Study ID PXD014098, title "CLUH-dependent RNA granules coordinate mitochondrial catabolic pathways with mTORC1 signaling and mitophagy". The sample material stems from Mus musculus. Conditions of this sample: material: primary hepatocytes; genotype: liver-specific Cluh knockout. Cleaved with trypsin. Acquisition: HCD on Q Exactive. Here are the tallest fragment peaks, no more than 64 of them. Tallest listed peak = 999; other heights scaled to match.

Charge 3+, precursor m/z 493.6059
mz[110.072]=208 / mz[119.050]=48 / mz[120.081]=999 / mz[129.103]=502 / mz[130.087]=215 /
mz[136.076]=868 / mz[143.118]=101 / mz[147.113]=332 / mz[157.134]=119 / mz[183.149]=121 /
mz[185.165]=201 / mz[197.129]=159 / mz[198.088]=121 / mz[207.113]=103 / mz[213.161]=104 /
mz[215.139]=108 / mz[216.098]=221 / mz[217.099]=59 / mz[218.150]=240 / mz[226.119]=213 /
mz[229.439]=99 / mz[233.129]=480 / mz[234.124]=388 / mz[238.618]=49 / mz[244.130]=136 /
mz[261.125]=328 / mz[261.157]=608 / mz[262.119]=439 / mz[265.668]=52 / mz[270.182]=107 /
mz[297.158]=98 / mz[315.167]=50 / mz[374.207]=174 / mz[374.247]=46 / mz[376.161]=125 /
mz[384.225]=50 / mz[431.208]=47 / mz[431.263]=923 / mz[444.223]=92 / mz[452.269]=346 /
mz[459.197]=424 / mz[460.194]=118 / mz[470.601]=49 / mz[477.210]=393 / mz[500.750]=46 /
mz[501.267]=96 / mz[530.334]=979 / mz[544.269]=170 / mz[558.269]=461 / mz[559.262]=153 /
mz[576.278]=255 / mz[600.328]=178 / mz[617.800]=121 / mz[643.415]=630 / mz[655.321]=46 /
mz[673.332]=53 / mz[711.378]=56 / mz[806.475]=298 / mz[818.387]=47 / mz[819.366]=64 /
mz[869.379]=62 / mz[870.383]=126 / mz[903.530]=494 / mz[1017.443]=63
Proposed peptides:
* NFNTVPYIVGINK (confidence 0.99)
Modifications: none
Elemental formula: C69H107N17O19
Monoisotopic mass: 1477.7929 Da
Matched intensity: 81%
Cleavages seen: 10 of 12
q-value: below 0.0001
Neutral mass: 1477.796 Da
Order taken from the database: N1-F2, G10-I11
Fragment assignments: 120.081 (immonium F), 129.103 (y1-H2O), 130.087 (y1-NH3), 136.076 (immonium Y), 147.113 (y1), 185.165 (internal-IV-CO), 197.129 (internal-VP), 198.088 (internal-NT-H2O), 213.161 (internal-IV), 216.098 (internal-NT), 233.129 (internal-PY-CO), 234.124 (a2), 244.130 (y2-NH3), 261.125 (internal-PY), 261.157 (y2), 262.119 (b2), 265.668 (y5 2+), 270.182 (internal-IVG), 297.158 (internal-NTV-H2O), 315.167 (internal-NTV), 374.207 (internal-PYI), 376.161 (b3), 384.225 (internal-VGIN), 431.263 (y4), 452.269 (y8 2+), 459.197 (b4-H2O), 477.210 (b4), 530.334 (y5), 558.269 (b5-H2O), 576.278 (b5), 643.415 (y6), 655.321 (b6-H2O), 673.332 (b6), 806.475 (y7), 818.387 (b7-H2O), 819.366 (b7-NH3), 903.530 (y8)